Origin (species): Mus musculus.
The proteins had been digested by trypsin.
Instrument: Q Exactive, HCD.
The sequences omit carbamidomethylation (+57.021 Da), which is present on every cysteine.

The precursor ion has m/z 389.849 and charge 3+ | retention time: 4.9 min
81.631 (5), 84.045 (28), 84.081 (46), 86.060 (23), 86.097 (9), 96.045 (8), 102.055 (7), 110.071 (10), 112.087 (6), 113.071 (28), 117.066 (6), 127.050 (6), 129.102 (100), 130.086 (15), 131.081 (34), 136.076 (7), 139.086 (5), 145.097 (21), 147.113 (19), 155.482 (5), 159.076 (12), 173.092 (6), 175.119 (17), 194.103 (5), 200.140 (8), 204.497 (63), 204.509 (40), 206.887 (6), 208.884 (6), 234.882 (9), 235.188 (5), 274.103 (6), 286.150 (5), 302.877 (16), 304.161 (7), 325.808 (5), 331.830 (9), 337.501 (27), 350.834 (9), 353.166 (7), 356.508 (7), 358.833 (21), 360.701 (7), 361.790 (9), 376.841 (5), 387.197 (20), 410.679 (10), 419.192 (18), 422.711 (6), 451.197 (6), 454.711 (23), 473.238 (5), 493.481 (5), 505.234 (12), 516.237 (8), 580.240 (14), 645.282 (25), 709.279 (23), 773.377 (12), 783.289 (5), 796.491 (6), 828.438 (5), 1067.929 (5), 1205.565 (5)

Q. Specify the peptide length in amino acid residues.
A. Length: 10 residues.

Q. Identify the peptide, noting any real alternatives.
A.
1. GTTAKEEM[+15.9949]ER (0.99)

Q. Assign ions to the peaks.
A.
imm E-H2O	84.045
imm K-NH3	84.081
imm E	102.055
imm R-NH3	112.087
a2	131.081
b2	159.076
y1	175.119
y2-H2O	286.150
y2	304.161
y3-CH4SO	387.197
y6-NH3^2	410.679
y6^2	419.192
y7-CH4SO^2	422.711
y3	451.197
y7^2	454.711
y8-CH4SO^2	473.238
y8^2	505.234
y4-CH4SO	516.237
y4	580.240
y5-CH4SO	645.282
y5	709.279
y6-CH4SO	773.377

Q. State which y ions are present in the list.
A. y1, y2, y3, y4, y5, y6, y7 and y8.